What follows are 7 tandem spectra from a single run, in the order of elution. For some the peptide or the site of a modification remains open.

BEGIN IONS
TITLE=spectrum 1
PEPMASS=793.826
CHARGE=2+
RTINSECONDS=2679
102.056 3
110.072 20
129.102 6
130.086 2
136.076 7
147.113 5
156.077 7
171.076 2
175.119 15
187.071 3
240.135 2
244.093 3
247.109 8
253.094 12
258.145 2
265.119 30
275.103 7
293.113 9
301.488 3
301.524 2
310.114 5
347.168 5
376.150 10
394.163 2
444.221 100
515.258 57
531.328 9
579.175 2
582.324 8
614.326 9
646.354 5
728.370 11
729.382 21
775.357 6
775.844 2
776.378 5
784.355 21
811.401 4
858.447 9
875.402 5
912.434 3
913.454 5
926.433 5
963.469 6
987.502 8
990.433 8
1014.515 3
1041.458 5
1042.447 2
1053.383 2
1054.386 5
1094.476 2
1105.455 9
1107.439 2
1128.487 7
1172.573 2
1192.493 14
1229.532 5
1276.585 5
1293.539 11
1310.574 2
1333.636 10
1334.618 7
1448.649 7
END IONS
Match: EYTSDDM[+15.9949]NVAPGDR isolated at M+1
Estimated probability: 99%
Formula: C63H96N18O28S
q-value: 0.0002
Interpreted peaks: a1 at 102.056, imm Y at 136.076, y1 at 175.119, a2 at 265.119, b2-H2O at 275.103, b2 at 293.113, y3 at 347.168, b3-H2O at 376.150, b3 at 394.163, y4 at 444.221, y5 at 515.258, y6 at 614.326, y7 at 728.370, y8 at 875.402, y9-CH4SO at 926.433, y9 at 990.433, y10-CH4SO at 1041.458, b9-H2O at 1053.383, b9-H2O isotope at 1054.386, y10 at 1105.455, y11-CH4SO at 1128.487, y11 at 1192.493, y12 at 1293.539

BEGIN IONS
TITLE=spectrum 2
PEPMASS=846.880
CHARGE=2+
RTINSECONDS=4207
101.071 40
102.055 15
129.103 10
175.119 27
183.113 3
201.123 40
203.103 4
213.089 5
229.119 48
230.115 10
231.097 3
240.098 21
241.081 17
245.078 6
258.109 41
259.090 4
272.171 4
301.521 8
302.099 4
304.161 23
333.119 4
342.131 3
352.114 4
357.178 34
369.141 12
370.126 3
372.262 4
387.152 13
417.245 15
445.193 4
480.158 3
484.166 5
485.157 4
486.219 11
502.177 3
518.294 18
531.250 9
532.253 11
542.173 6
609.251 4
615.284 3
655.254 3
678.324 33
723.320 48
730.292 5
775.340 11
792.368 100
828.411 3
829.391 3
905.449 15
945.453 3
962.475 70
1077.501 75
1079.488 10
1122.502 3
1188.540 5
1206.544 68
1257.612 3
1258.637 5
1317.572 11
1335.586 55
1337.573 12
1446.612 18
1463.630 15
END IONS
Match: VEQEEDGINC[+57.0215]TLER isolated at M+1
Estimated probability: 99%
Formula: C67H110N20O29S
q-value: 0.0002
Protein: Zinc finger BED-type containing 4 (ZBED4, A0A8V0Y3W0)
Residues: 25-38
Interpreted peaks: imm Q at 101.071, imm E at 102.055, y1 at 175.119, a2 at 201.123, b2 at 229.119, internal EQ-CO at 230.115, internal EE-CO at 231.097, internal EQ-H2O at 240.098, internal EE-H2O at 241.081, internal ED at 245.078, internal EQ at 258.109, internal EE at 259.090, internal EDG at 302.099, y2 at 304.161, b3 at 357.178, internal EQE-H2O at 369.141, internal EQE at 387.152, y3 at 417.245, b4 at 486.219, internal QEED at 502.177, y4 at 518.294, y5 at 678.324, y12-H2O++ at 723.320, b6 at 730.292, y6-NH3 at 775.340, y6 at 792.368, y7 at 905.449, y8-NH3 at 945.453, y8 at 962.475, y9 at 1077.501, y10-H2O at 1188.540, y10 at 1206.544, y11-H2O at 1317.572, y11 at 1335.586, y12-NH3 at 1446.612

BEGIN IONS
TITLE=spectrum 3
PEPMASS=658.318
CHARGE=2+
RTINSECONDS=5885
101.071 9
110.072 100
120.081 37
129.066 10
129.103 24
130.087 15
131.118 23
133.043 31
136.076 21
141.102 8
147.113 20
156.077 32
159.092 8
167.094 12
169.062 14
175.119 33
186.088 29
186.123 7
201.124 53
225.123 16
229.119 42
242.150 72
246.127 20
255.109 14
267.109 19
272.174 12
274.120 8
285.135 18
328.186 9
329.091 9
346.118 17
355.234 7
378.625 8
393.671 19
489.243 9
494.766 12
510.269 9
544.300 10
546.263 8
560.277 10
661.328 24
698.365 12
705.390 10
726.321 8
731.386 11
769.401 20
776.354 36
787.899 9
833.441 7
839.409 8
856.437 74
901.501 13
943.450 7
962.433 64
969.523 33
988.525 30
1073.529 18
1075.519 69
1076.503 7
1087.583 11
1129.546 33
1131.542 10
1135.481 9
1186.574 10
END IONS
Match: GQC[+57.0215]LSANFYVR isolated at M+1
Estimated probability: 99%
Formula: C57H87N17O17S
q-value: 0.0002
Interpreted peaks: imm Q at 101.071, imm F at 120.081, imm C(cam) at 133.043, imm Y at 136.076, b2-NH3 at 169.062, y1 at 175.119, b2 at 186.088, b3-NH3 at 329.091, b3 at 346.118, y5 at 698.365, y6 at 769.401, y7-NH3 at 839.409, y7 at 856.437, y8 at 969.523, y9 at 1129.546

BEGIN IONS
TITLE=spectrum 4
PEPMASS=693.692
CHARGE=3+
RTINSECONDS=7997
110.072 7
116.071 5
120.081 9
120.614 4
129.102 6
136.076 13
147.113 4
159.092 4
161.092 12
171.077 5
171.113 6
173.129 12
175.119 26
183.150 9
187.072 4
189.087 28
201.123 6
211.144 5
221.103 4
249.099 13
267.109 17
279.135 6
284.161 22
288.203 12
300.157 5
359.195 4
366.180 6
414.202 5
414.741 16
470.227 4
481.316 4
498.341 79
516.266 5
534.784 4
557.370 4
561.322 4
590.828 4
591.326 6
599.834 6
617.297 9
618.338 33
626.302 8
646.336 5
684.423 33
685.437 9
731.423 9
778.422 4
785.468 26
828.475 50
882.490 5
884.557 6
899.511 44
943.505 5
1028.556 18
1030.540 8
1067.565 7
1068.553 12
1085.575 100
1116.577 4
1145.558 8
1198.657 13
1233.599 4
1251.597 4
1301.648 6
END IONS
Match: EHVNK[+57.0215]IGVDSDPIGSWLR
Estimated probability: 70%
Runners-up: other [30%]
Interpreted peaks: imm H at 110.072, imm W at 159.092, y1 at 175.119, b2-H2O at 249.099, b2 at 267.109, y2 at 288.203, b3 at 366.180, y7++ at 414.741, b9-H2O++ at 516.266, b11-H2O++ at 617.297, y5 at 618.338, b11++ at 626.302, y6 at 731.423, b6 at 778.422, y7 at 828.475, y8 at 943.505, y9 at 1030.540, y10 at 1145.558, b11-H2O at 1233.599, b11 at 1251.597, y12 at 1301.648

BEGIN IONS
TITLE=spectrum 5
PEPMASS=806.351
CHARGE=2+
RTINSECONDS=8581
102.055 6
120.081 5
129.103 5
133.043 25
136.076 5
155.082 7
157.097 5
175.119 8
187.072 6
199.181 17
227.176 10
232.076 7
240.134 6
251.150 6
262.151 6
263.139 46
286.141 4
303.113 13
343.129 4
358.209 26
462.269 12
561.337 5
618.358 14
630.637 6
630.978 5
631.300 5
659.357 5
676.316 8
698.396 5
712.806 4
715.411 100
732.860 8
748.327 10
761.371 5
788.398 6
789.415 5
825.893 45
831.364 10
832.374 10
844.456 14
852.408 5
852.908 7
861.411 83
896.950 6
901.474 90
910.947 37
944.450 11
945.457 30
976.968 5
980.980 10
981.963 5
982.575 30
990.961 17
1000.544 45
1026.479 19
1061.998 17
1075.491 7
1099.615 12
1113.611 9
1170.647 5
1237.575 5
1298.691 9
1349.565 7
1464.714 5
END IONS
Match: LHNSYTDIMC[+57.0215]NPF
Estimated probability: 75%
Runners-up: other [25%]
Interpreted peaks: imm F at 120.081, imm C(cam) at 133.043, imm Y at 136.076, b2 at 251.150, y2 at 263.139, b7 at 831.364, b7 isotope at 832.374, b8 at 944.450, b9 at 1075.491, b11 at 1349.565

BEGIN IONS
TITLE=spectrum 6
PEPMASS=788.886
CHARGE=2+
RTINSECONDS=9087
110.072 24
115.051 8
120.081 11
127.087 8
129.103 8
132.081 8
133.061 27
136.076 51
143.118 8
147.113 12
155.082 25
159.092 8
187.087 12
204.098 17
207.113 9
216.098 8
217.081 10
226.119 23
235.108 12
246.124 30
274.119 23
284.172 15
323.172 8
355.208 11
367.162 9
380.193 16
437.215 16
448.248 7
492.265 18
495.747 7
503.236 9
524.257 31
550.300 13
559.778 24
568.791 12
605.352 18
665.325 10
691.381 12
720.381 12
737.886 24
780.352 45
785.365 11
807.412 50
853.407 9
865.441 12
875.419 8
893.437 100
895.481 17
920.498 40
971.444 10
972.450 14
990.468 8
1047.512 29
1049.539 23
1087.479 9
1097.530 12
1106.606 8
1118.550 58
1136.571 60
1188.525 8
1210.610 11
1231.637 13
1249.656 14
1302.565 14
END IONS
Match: GPPQPTISFDGIYAN
Estimated probability: 90%
Formula: C72H105N17O23
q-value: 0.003
Protein: Ataxin 2 (ATXN2, A0A8V1A9A2)
Residues: 57-71
Termini: one end was not made by the enzyme
Interpreted peaks: y1-H2O at 115.051, imm F at 120.081, a2 at 127.087, y1 at 133.061, imm Y at 136.076, b2 at 155.082, y2 at 204.098, y3 at 367.162, b4 at 380.193, b7 at 691.381, b11 at 1097.530, b12 at 1210.610

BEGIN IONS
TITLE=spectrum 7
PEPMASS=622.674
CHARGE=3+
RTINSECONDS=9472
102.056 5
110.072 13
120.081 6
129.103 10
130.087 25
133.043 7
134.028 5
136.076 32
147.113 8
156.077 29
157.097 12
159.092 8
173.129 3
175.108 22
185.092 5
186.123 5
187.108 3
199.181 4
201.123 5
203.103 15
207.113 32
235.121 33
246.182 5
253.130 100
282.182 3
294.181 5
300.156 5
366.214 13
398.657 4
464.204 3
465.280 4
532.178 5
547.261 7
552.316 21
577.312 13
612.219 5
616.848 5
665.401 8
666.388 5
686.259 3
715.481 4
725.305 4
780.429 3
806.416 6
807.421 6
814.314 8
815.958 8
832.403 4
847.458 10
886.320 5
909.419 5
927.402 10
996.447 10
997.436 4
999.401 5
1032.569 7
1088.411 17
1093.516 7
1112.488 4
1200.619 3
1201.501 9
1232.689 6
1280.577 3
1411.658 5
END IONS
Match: AYADLVSLGKPDFIEVK isolated at M+1
Estimated probability: 99%
Formula: C87H137N19O26
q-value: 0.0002
Protein: S-adenosyl-L-methionine-dependent tRNA 4-demethylwyosine synthase TYW1 (TYW1, A0A8V1AKM0)
Residues: 700-716
Interpreted peaks: imm E at 102.056, imm F at 120.081, y1-H2O at 129.103, y1-NH3 at 130.087, imm Y at 136.076, y1 at 147.113, a2 at 207.113, y2 at 246.182, internal ADL at 300.156, y11++ at 616.848, y12++ at 666.388, y15++ at 815.958, y7 at 847.458, y9 at 1032.569, y11 at 1232.689

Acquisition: The sample: organism: Gallus gallus; fraction: high-pH fraction 7. Digestion enzyme: trypsin. Recorded with HCD fragmentation (instrument: Q Exactive).